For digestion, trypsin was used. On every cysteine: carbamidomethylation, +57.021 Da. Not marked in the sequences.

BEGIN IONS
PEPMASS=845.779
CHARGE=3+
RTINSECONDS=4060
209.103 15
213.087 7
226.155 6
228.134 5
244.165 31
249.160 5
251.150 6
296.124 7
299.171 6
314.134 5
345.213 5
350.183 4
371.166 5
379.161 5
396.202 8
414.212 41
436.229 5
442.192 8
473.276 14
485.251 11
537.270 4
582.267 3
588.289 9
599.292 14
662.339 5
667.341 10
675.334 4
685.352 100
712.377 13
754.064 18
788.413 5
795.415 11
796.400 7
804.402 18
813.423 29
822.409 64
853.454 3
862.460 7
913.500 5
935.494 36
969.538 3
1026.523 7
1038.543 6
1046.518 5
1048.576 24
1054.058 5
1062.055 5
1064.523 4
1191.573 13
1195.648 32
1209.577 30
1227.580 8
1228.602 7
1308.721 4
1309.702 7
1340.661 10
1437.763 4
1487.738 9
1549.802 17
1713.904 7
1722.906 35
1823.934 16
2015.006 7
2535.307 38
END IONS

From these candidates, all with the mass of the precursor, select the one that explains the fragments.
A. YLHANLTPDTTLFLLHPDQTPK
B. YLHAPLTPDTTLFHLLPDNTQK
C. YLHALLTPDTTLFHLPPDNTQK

YLHANLTPDTTLFLLHPDQTPK, option A. Matched b and y fragment ions: 21 for A, 4 for B and 3 for C.

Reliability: very high, 99%
Peak labels:
m/z 209.103: internal HA
m/z 213.087: internal PD
m/z 226.155: y(2)-H2O
m/z 228.134: y(4)-H2O^2+
m/z 244.165: y(2)
m/z 249.160: a(2)
m/z 251.150: internal LH
m/z 296.124: internal TPD-H2O
m/z 299.171: internal ANL
m/z 314.134: internal TPD
m/z 345.213: y(3)
m/z 396.202: b(3)-H2O
m/z 414.212: b(3)
m/z 436.229: internal LHAN
m/z 442.192: internal PDQT
m/z 473.276: y(4)
m/z 485.251: b(4)
m/z 582.267: b(5)-NH3
m/z 588.289: y(5)
m/z 599.292: b(5)
m/z 662.339: b(12)-NH3^2+
m/z 667.341: y(6)-H2O
m/z 675.334: internal PDTTLF
m/z 685.352: y(6)
m/z 712.377: b(6)
m/z 795.415: b(7)-H2O
m/z 796.400: b(7)-NH3
m/z 804.402: y(7)-H2O
m/z 813.423: b(7)
m/z 822.409: y(7)
m/z 853.454: y(15)-NH3^2+
m/z 935.494: y(8)
m/z 1048.576: y(9)
m/z 1195.648: y(10)
m/z 1209.577: b(11)-H2O
m/z 1227.580: b(11)
m/z 1308.721: y(11)
m/z 1340.661: b(12)
m/z 1487.738: b(13)
m/z 1713.904: b(15)
m/z 1722.906: y(15)
m/z 1823.934: y(16)
m/z 2535.307: precursor